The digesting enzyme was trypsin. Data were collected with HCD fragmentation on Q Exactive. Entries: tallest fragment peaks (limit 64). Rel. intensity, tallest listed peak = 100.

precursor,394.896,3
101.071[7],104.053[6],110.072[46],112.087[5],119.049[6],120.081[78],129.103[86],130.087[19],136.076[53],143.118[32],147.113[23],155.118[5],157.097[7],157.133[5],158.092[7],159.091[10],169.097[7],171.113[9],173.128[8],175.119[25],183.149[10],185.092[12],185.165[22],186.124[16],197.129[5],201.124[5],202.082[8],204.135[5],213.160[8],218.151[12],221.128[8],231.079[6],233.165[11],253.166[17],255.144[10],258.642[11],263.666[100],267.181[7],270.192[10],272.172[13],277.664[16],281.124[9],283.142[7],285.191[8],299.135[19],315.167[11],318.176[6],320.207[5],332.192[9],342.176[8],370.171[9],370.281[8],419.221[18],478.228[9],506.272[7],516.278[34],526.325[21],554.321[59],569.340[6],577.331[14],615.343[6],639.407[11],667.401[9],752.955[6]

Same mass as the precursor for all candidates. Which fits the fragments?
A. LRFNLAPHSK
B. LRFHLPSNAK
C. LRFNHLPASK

B
Tally of matched b and y ions: 2 for A, 10 for B and 2 for C.

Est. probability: 99%
Ion assignments:
129.103  y_1-H2O
120.081  immonium F
554.321  b_4
110.072  immonium H
516.278  y_5
147.113  y_1
526.325  a_4
130.087  y_1-NH3
299.135  int PSN
419.221  y_4
253.166  b_2-NH3
277.664  b_4++
218.151  y_2
315.167  y_3-NH3
639.407  a_5
258.642  y_5++
270.192  b_2
667.401  b_5
370.171  int PSNA
281.124  int PSN-H2O
332.192  y_3
112.087  immonium R-NH3
201.124  y_2-NH3